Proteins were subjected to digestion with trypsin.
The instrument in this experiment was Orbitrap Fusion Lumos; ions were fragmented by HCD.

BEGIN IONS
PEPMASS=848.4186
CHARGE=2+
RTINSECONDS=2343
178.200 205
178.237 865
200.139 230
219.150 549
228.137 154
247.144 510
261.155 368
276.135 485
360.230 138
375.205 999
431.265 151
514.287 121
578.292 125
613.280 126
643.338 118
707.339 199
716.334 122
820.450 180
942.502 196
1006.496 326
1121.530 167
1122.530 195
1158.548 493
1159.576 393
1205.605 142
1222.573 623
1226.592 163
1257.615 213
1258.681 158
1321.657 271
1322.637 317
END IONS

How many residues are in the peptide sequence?
A total of 15 residues.

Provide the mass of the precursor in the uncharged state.
Neutral mass: 1694.823 Da; formula: (m/z − 1.00728) × 2.

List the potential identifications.
VFQVTDGEIEM[Oxidation]AVNK (99%)

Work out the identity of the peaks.
  200.139 internal QV-28
  219.150 a(2)
  228.137 internal QV
  247.144 b(2)
  261.155 y(2)
  276.135 internal FQ
  360.230 y(3)
  375.205 b(3)
  431.265 y(4)
  578.292 y(5)
  707.339 y(6)
  716.334 y(13)-18^2
  1006.496 y(9)
  1121.530 y(10)
  1122.530 y(10) isotope
  1222.573 y(11)
  1321.657 y(12)

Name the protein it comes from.
Uncharacterized protein (I4F81_007518, A0ACC3C4B0, Pyropia yezoensis), residues 517 to 531.